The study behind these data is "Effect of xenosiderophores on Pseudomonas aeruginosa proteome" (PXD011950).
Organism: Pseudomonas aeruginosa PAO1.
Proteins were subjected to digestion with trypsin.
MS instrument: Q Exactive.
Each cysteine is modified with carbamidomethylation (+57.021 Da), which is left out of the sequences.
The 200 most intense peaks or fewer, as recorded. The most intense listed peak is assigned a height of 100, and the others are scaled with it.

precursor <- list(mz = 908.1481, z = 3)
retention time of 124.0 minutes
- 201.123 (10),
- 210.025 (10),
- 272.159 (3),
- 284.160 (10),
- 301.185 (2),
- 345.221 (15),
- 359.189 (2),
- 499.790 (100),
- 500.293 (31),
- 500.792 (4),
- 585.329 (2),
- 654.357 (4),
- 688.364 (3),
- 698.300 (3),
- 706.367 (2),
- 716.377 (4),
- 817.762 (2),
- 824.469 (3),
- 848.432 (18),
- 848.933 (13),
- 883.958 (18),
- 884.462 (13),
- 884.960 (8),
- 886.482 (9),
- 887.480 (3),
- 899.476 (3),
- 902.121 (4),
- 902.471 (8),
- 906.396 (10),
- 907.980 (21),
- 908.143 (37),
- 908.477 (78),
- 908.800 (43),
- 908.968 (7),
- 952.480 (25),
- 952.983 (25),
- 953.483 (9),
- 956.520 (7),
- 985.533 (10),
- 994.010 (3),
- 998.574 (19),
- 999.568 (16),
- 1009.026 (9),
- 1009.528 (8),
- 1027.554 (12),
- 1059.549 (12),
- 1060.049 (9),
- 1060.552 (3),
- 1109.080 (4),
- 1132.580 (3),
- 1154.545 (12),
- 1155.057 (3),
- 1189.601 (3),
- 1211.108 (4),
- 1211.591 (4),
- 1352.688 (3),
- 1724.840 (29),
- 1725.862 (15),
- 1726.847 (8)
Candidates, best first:
#1 SLASFVTLHAPVEAGEDPRTALDAVR | probable
Explained intensity: 72%
Cleavages seen: 11 of 25
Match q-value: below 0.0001
Species: Pseudomonas aeruginosa
Observed mass: 2721.422 Da
Fragment ions:
- 201.123: b2
- 272.159: b3
- 345.221: y3
- 359.189: b4
- 499.790: y9++
- 500.293: y9++ isotope
- 500.792: y9++ 2nd isotope
- 654.357: int PRTALD
- 688.364: b7-H2O
- 706.367: b7
- 817.762: y23+++
- 848.432: y16++
- 848.933: y16++ isotope
- 883.958: y17++
- 884.462: y17++ isotope
- 884.960: y17++ 2nd isotope
- 902.471: precursor-NH3+++
- 908.143: precursor+++
- 908.477: precursor+++ isotope
- 952.480: y18++
- 952.983: y18++ isotope
- 953.483: y18++ 2nd isotope
- 956.520: b9
- 998.574: y9
- 1009.026: y19++
- 1009.528: y19++ isotope
- 1027.554: b10
- 1059.549: y20++
- 1060.049: y20++ isotope
- 1060.552: y20++ 2nd isotope
- 1109.080: y21++
- 1189.601: b23++
- 1352.688: y13-H2O
- 1724.840: b17